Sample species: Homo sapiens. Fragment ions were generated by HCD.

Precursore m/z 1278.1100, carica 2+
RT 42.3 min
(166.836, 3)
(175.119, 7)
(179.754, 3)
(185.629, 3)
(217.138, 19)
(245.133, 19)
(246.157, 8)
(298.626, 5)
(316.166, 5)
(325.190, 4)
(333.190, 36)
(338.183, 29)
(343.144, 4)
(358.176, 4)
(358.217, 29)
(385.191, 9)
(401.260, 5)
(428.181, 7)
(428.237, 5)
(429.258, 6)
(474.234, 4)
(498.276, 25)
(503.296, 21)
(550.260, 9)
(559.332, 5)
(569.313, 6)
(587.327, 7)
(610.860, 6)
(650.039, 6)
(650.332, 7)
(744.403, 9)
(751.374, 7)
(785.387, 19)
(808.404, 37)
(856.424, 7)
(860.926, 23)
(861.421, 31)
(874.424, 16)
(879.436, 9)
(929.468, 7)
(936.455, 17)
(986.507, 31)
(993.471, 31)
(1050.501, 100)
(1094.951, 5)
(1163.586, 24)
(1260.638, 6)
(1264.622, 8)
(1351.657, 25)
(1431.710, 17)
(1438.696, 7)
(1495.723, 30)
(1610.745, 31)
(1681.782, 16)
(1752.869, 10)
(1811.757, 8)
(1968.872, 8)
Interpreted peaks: 175.119 -> y1 | 246.157 -> y2 | 333.190 -> y3 | 503.296 -> y5 | 650.332 -> y6 | 751.374 -> y7 | 808.404 -> y8 | 879.436 -> y9 | 936.455 -> y10 | 993.471 -> y11 | 1050.501 -> y12 | 1163.586 -> y13 | 1264.622 -> y14 | 1351.657 -> y15 | 1438.696 -> y16 | 1495.723 -> y17 | 1610.745 -> y18 | 1681.782 -> y19 | 1968.872 -> y22 | 245.133 -> b2 | 358.217 -> b3 | 429.258 -> b4 | 587.327 -> b6 | 874.424 -> b9 | 316.166 -> y3-NH3 | 744.403 -> y8-CH4SO | 861.421 -> y9-H2O | 986.507 -> y12-CH4SO | 498.276 -> b5-H2O | 569.313 -> b6-H2O | 785.387 -> b8-H2O | 856.424 -> b9-H2O | 217.138 -> a2 | 401.260 -> a4 | 559.332 -> a6
Hits:
1. MILASASEAADGSSTLGGGAGTM[+15.9949]GLSAR	very strong, 99%
Formula: C102H175N31O41S2
Matched intensity: 79%
Bond coverage: 22 of 27
Observed mass: 2554.205 Da
Order taken from the database: M1-I2, S5-A6, S7-A9, G24-L25